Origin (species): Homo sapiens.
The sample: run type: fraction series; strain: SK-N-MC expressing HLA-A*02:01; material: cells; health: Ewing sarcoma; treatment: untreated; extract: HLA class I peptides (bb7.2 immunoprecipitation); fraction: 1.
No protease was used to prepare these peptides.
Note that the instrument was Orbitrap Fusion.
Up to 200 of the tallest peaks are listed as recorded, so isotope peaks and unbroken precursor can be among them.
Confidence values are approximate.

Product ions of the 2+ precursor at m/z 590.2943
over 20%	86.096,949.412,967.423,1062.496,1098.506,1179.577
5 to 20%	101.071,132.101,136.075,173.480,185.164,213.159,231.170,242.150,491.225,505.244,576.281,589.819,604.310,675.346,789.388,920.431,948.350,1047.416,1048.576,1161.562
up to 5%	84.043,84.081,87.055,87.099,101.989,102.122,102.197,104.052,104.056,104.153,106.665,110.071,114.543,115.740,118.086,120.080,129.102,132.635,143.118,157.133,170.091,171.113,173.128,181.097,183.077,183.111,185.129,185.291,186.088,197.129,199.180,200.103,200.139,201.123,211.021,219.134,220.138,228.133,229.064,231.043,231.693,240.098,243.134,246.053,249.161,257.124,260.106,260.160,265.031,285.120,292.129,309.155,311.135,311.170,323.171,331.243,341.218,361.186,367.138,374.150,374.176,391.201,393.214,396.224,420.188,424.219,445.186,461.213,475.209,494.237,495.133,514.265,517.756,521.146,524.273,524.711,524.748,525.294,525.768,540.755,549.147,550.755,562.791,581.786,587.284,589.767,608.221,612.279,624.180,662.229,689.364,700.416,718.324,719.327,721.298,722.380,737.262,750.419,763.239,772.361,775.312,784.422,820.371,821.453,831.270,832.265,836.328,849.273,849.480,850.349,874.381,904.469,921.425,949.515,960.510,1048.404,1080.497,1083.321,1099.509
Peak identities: 132.101 y1 +L, 260.160 y2 +Q, 391.201 y3 +M, 505.244 y4 +N, 576.281 y5 +A, 689.364 y6 +L, 292.129 b2 +YQ, 420.188 b3 +Q, 491.225 b4 +A, 604.310 b5 +L, 675.346 b6 +A, 789.388 b7 +N, 920.431 b8 +M, 242.150 y2-H2O, 243.134 y2-NH3, 374.176 y3-NH3, 587.284 b5-NH3, 772.361 b7-NH3, 581.786 prec-NH3(2+), 1179.577 prec, 374.150 NMQ internal, 445.186 ANMQ internal, 84.043 Imm-Q-NH3, 86.096 Imm-L/I, 87.055 Imm-N, 101.071 Imm-Q, 104.052 Imm-M, 136.075 Imm-Y, 87.099 Imm-L/I isotope
Best hit: YQQALANMQL
Conf.: 99%
Other possibilities: none close
Formula: C51H82N14O16S
Theoretical neutral mass: 1178.5754 Da
Precursor mass error: -1.1 ppm
Share of listed intensity explained: 40%
Bond coverage: 8 of 9
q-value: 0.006
Protein match: Muscleblind-like protein 1 (MBNL1, Q9NR56)
Location: 320-329
Species: Homo sapiens
Measured neutral mass: 1178.574 Da
Order not shown by the fragments: Y1-Q2